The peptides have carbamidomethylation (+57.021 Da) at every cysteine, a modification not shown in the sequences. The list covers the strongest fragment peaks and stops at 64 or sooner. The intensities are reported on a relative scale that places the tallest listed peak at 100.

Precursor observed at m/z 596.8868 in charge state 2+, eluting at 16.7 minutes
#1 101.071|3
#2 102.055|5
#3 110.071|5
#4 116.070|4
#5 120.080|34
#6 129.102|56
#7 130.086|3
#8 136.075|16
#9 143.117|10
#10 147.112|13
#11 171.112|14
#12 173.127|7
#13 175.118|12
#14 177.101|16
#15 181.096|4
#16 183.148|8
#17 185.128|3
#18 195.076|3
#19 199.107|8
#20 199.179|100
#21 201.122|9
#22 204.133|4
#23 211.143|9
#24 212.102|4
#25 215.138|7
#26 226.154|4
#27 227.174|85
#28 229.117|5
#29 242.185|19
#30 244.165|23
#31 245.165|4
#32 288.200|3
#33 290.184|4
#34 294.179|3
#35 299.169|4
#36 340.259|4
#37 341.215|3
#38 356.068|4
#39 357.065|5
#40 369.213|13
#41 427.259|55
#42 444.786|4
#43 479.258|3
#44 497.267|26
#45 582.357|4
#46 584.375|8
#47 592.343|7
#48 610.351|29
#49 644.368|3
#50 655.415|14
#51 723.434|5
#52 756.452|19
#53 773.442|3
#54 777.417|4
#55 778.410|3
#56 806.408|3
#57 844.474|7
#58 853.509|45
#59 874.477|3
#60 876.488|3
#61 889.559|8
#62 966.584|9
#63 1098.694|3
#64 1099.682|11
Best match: LILPTAVQIPK
Confidence: 0.99
Mods: none
Chemical formula: C57H101N13O14
Precursor mass error: -0.0 ppm
Matched intensity: 69%
Backbone bonds with an ion: 7 of 10
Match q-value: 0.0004
Protein match: Hemerythrin-like domain-containing protein (DDB_G0269048, Q55F29)
Taxon: Dictyostelium discoideum
Order not fixed by the main ion series: V7-I9
Interpreted peaks:
  101.071 Q immonium
  129.102 y1-H2O+
  130.086 y1-NH3+
  143.117 int AV-CO
  147.112 y1+
  171.112 int AV
  181.096 int PT-H2O
  183.148 int LP-CO
  199.107 int PT
  199.179 a2+
  211.143 int LP
  226.154 y2-H2O+
  227.174 b2+
  244.165 y2+
  299.169 int AVQ
  340.259 b3+
  341.215 int VQI
  369.213 int PTAV
  427.259 y8++
  497.267 int PTAVQ
  584.375 y5+
  610.351 int PTAVQI
  655.415 y6+
  756.452 y7+
  853.509 y8+
  966.584 y9+

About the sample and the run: Species in the dataset: Dictyostelium discoideum and Salmonella enterica subsp. enterica serovar Typhimurium str. 14028S. Digestion protease: trypsin. Acquired on Q Exactive with HCD.